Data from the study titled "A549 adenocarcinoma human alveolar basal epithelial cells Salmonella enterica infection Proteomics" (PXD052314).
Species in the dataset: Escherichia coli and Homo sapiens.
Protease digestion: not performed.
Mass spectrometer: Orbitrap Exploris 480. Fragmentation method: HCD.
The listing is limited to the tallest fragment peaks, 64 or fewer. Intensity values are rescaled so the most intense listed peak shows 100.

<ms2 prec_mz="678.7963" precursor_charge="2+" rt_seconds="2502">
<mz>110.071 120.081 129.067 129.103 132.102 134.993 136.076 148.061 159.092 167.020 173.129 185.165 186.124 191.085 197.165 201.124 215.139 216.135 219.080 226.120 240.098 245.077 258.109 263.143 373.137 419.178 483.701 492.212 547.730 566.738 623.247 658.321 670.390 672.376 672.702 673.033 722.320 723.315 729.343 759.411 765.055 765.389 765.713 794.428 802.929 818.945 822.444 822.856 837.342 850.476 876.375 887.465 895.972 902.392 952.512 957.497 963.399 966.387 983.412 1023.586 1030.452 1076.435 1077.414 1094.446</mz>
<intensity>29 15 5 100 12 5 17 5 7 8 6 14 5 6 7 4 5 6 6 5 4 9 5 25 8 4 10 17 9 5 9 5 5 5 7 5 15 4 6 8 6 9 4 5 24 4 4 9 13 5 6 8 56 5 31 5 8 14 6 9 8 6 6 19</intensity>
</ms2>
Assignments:
y1: 132.10
a2: 191.09
b2: 219.08
y2: 263.14
int(DEQ): 373.14
b7 2+: 419.18
b8 2+: 483.70
int(SM[+15.9949]KE): 492.21
b9 2+: 547.73
b5: 623.25
b6-CH4SO: 658.32
b6: 722.32
b7: 837.34
b8-CH4SO: 902.39
b8: 966.39
b9-CH4SO: 1030.45
b9-H2O: 1076.44
b9-NH3: 1077.41
b9: 1094.45
Top candidate: MSM[+15.9949]KEVDEQML, probability 95% / M[+15.9949]SMKEVDEQML, probability 5%
Too few site-determining ions to place the modification firmly.
PTMs: oxidation on M3; Molecular formula: C54H93N13O21S3; Monoisotopic mass: 1355.5771 Da; Share of listed intensity explained: 28%; Precursor neutral mass: 1355.578 Da; Order not shown by the fragments: M1-S2, M3-E5